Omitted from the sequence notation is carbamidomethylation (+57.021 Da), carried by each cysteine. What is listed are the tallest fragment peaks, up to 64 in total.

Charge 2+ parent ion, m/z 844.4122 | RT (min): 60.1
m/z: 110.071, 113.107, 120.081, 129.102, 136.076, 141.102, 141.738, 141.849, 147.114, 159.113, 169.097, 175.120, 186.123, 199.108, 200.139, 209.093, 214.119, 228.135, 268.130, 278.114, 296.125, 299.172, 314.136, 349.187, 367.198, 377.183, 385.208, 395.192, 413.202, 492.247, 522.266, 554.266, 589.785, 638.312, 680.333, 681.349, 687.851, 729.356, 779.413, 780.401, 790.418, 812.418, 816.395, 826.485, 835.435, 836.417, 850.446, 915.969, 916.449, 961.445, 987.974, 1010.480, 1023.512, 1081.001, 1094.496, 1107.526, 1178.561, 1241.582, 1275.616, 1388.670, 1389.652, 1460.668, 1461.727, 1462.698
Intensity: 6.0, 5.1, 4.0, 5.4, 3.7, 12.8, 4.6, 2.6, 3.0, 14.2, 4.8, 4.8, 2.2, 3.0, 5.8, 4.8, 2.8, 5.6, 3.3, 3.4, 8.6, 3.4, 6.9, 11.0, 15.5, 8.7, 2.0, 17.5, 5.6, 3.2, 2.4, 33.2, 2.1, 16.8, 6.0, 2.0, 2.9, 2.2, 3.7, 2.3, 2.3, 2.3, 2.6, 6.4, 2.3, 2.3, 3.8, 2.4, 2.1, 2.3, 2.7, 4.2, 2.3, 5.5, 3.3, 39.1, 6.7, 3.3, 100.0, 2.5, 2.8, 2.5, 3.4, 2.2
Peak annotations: imm. F (120.081), int. PA-CO (141.102), int. PA (169.097), y1+ (175.120), a2+ (199.108), b2-H2O+ (209.093), b3-H2O+ (296.125), b3+ (314.136), int. SAAF (377.183), a4+ (385.208), b4-H2O+ (395.192), b4+ (413.202), b5-H2O+ (492.247), y4+ (522.266), y10++ (554.266), y11++ (589.785), y12++ (638.312), y6+ (680.333), y13++ (687.851), y7+ (779.413), y8+ (850.446), y9+ (1010.480), y10+ (1107.526), y11+ (1178.561), y12+ (1275.616), y14+ (1461.727)
Call: EPSVPAPCAVSAAFER
Conf.: secure
Other possibilities: none in contention
PTMs: only the fixed ones
Molecular formula: C73H114N20O24S
Cleavages seen: 11 of 15
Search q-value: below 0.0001
Neutral mass: 1686.810 Da

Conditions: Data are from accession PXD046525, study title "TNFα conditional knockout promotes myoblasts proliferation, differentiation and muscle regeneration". In terms of species, the sample is from Mus musculus. Nuclear/cytoplasmic protein kit extraction, sonication, acetone precipitation, trypsin digestion, DTT/IAA; nanoLC (EASY-nLC 1200, 25 cm C18, 90 min gradient) on Orbitrap Exploris 480 with FAIMS (-45/-65 V), DDA top-25 HCD. Proteins were digested with trypsin. Instrument used: Orbitrap Exploris 480. Fragmentation used: HCD.